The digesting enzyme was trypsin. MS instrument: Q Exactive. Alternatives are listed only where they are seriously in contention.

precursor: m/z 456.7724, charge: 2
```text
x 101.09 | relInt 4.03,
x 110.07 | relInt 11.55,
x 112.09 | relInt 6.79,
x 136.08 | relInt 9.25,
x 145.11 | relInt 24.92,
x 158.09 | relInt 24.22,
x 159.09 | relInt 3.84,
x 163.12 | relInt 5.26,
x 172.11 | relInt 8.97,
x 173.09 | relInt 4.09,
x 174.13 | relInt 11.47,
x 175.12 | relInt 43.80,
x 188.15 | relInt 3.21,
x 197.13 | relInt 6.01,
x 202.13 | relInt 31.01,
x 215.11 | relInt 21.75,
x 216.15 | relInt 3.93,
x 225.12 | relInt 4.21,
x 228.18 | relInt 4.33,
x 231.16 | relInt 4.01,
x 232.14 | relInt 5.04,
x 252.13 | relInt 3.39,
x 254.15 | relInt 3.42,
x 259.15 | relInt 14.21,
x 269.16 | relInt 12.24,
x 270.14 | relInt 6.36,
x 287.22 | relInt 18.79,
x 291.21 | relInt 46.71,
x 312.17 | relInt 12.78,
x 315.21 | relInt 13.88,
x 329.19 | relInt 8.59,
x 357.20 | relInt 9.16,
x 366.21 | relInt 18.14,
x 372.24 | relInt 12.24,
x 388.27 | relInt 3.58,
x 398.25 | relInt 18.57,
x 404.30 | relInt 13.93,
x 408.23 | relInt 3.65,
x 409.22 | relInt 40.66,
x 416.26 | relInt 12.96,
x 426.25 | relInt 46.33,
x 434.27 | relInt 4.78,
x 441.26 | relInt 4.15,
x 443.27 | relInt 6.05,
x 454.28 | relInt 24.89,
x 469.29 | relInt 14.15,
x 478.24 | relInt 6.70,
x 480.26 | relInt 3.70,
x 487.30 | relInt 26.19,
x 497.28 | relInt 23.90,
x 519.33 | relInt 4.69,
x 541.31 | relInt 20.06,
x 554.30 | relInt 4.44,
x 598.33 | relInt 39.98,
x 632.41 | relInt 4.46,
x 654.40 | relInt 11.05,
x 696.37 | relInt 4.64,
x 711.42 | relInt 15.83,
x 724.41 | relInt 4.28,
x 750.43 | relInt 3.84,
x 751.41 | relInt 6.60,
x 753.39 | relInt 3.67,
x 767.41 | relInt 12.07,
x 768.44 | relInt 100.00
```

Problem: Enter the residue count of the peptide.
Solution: 8 residues.

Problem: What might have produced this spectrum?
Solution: [iTRAQ4plex]-GITAPPGR
Posterior probability: 99%

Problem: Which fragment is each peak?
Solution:
112.09 R-NH3 immonium
145.11 cleaved tag
158.09 y(1)-NH3
173.09 TA internal
174.13 a(1)
175.12 y(1)
202.13 b(1)
215.11 y(2)-NH3
232.14 y(2)
252.13 PPG internal
270.14 TAP internal
287.22 a(2)
312.17 y(3)-NH3
315.21 b(2)
329.19 y(3)
388.27 a(3)
398.25 b(3)-H2O
408.23 y(4)-H2O
409.22 y(4)-NH3
416.26 b(3)
426.25 y(4)
469.29 b(4)-H2O
480.26 y(5)-NH3
487.30 b(4)
497.28 y(5)
598.33 y(6)
711.42 y(7)

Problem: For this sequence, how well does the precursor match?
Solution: Against the calculated m/z of 456.7728, the error is -0.9 ppm.

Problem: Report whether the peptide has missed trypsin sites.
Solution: No, none.